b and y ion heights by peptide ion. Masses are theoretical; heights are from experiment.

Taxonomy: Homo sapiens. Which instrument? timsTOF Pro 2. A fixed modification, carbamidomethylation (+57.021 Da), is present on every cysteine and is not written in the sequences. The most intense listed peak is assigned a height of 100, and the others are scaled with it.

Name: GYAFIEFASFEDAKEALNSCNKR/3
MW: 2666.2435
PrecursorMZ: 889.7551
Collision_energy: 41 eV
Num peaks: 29
221.092 14 b2
292.129 38 b3
439.198 44 b4
552.282 25 b5
577.287 10 y4
645.833 13 y11++
664.320 17 y5
681.324 15 b6
703.346 9 y12++
767.868 19 y13++
778.362 12 y6
828.393 16 b7
841.402 20 y14++
884.918 39 y15++
888.909 18 b16++
891.447 10 y7
920.436 54 y16++
945.451 11 b17++
962.484 4 y8
986.462 5 b9
993.971 60 y17++
1058.492 100 y18++
1091.526 33 y9
1115.034 49 y19++
1188.568 10 y20++
1219.621 15 y10
1224.087 21 y21++
1290.658 25 y11
1405.685 14 y12

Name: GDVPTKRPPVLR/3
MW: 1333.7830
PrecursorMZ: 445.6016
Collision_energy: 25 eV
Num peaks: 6
433.290 8 y7++
483.814 27 y8++
484.324 21 y4
532.340 100 y9++
581.377 73 y5
581.875 51 y10++

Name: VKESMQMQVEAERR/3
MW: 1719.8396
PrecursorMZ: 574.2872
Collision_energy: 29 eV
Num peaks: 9
357.213 61 b3
444.245 47 b4
509.759 55 y8++
575.286 29 b5
639.308 100 y10++
682.824 73 y11++
747.345 58 y12++
811.393 60 y13++
887.469 30 y7

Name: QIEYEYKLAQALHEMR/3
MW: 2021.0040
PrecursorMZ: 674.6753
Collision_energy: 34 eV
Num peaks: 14
343.176 36 y5++
435.202 100 y3
478.243 77 y8++
534.785 29 y9++
572.261 52 y4
598.832 30 y10++
669.340 62 b11++
680.364 52 y11++
685.345 48 y5
756.382 57 y6
884.441 30 y7
890.938 39 y14++
955.478 14 y8
1068.562 13 y9

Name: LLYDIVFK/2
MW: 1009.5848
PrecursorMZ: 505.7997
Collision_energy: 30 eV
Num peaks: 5
294.181 88 y2
506.334 48 y4
621.361 44 y5
784.424 100 y6
897.508 21 y7

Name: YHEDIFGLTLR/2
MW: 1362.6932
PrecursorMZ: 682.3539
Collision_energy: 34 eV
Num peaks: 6
545.199 30 b4
559.356 14 y5
706.425 14 y6
819.509 72 y7
934.536 100 y8
1063.578 91 y9

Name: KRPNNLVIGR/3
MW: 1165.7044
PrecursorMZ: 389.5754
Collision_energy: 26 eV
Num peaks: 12
232.140 35 y2
345.224 57 y3
362.217 19 b6++
382.256 7 b3
444.293 48 y4
496.299 39 b4
557.377 34 y5
610.342 100 b5
671.420 24 y6
723.426 25 b6
785.463 23 y7
882.516 27 y8

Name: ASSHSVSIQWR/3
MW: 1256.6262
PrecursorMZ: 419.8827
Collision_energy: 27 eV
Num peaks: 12
175.119 75 y1
361.198 56 y2
383.167 32 b4
470.199 83 b5
489.257 100 y3
506.770 28 y8++
569.268 52 b6
602.341 47 y4
656.300 24 b7
689.373 26 y5
788.441 11 y6
875.473 56 y7

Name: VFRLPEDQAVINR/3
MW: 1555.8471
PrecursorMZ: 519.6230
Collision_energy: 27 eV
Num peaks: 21
289.162 42 y2
307.195 42 b5++
371.716 41 b6++
402.246 67 y3
403.245 84 b3
429.229 100 b7++
472.743 87 y8++
493.259 36 b8++
501.314 77 y4
516.329 64 b4
528.777 95 b9++
572.352 51 y5
655.862 52 y11++
700.410 12 y6
729.397 43 y12++
742.425 14 b6
815.437 13 y7
857.452 26 b7
944.480 57 y8
1056.547 13 b9
1154.616 28 y10

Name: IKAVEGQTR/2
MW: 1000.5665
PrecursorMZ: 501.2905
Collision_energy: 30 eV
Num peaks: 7
313.223 14 b3
404.225 7 y3
461.247 20 y4
590.289 22 y5
689.358 30 y6
760.395 100 y7
888.490 17 y8

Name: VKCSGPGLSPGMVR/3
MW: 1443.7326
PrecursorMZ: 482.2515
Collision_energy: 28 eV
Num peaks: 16
228.171 64 b2
280.155 100 y5++
343.668 43 b7++
400.210 39 b8++
405.228 23 y3
462.249 98 y4
492.253 28 b10++
532.255 50 b5
559.302 76 y5
629.308 48 b6
646.334 55 y6
686.329 9 b7
759.418 21 y7
799.413 21 b8
816.440 9 y8
983.498 10 b10

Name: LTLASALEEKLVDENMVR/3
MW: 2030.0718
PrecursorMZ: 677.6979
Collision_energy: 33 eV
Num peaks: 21
399.260 27 b4
486.292 33 b5
519.271 28 y4
552.297 51 y9++
585.342 13 b11++
616.819 62 y10++
648.313 34 y5
681.340 29 y11++
737.882 15 y12++
763.340 48 y6
773.401 12 y13++
816.917 68 y14++
852.435 87 y15++
862.409 33 y7
908.977 100 y16++
959.501 12 y17++
975.493 37 y8
1103.588 32 y9
1169.678 29 b11
1232.630 15 y10
1361.673 13 y11

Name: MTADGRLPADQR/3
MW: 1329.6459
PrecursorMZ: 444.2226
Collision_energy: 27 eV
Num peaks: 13
293.651 96 y5++
303.178 100 y2
418.204 47 y3
428.243 27 y7++
456.754 23 y8++
476.181 25 b5
489.242 29 y4
514.268 54 y9++
549.786 67 y10++
586.294 24 y5
600.310 79 y11++
699.378 25 y6
912.501 15 y8